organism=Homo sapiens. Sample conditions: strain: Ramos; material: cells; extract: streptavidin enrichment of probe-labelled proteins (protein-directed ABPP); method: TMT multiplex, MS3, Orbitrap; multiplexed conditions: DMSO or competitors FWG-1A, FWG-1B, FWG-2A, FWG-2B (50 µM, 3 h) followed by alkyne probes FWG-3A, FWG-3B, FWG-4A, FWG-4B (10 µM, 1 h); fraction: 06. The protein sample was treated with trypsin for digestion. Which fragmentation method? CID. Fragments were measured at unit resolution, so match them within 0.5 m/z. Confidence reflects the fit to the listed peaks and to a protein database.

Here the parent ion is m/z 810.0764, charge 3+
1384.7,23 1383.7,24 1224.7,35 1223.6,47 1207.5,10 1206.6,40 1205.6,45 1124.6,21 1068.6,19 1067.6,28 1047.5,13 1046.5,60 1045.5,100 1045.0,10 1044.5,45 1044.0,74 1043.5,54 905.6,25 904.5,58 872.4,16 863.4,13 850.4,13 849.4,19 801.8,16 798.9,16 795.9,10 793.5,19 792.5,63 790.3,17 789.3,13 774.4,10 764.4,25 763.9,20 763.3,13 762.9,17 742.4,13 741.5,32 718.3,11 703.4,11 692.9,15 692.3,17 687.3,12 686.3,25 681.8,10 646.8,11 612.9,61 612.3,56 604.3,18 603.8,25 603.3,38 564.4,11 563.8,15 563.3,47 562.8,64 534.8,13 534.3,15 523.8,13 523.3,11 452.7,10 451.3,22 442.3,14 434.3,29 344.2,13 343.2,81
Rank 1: [+304.2071]-EPPLYYGVC[+57.0215]PVYEDVPAR
Conf.: confident, 99%
PTMs: a TMTpro tag on the N-terminus and carbamidomethylation on C9; Elemental formula: C106[13C]7H167N23[15N]2O32S; Monoisotopic mass: 2427.2105 Da; Precursor mass error: -1.3 ppm; Backbone bonds with an ion: 11 of 17; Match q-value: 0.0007; Protein's organism: Homo sapiens; Observed mass: 2427.207 Da
Peak labels: 343.2 -> y3+; 434.3 -> b1+; 442.3 -> y4+; 523.8 -> y9++; 603.3 -> y10++; 681.8 -> y12++; 686.3 -> y6+; 687.3 -> y6+ isotope; 692.3 -> b9++; 741.5 -> b4+; 742.4 -> b4+ isotope; 762.9 -> y13++; 790.3 -> b11++; 849.4 -> y7+; 850.4 -> y7+ isotope; 872.4 -> b12++; 904.5 -> b5+; 905.6 -> b5+ isotope; 1044.0 -> b15++; 1045.5 -> y9+; 1046.5 -> y9+ isotope; 1067.6 -> b6+; 1068.6 -> b6+ isotope; 1124.6 -> b7+; 1205.6 -> y10+; 1206.6 -> y10+ isotope; 1223.6 -> b8+; 1224.7 -> b8+ isotope; 1383.7 -> b9+; 1384.7 -> b9+ isotope